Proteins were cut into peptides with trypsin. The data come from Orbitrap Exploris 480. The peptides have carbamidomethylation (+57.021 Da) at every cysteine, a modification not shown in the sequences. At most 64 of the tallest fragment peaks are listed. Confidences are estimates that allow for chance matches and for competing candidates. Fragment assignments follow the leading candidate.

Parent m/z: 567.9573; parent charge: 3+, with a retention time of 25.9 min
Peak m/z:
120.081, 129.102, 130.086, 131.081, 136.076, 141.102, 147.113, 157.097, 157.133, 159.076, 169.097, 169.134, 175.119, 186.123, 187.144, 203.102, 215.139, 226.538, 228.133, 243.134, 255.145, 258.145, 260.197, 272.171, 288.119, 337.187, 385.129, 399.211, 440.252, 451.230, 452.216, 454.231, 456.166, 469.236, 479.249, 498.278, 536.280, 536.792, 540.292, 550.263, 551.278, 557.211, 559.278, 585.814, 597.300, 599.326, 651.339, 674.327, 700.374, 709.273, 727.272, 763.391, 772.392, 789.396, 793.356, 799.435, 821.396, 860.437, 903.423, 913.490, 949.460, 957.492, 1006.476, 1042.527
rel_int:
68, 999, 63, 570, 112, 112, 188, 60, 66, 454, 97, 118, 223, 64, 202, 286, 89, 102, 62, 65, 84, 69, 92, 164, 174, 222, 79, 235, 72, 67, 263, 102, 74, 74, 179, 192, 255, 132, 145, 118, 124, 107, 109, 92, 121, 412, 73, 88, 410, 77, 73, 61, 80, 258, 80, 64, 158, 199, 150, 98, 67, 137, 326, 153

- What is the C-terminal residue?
  R (arginine).

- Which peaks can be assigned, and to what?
  175.119: y1 | 399.211: y3 | 498.278: y4 | 599.326: y5 | 700.374: y6 | 799.435: y7 | 913.490: y8 | 1042.527: y9 | 585.814: y10 2+ | 651.339: y11 2+ | 772.392: y13 2+ | 159.076: b2 | 288.119: b3 | 903.423: b8 | 452.216: b8 2+ | 763.391: y13-H2O 2+ | 131.081: a2

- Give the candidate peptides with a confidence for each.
  SAELMKENVTTVSHR
Conf.: 0.99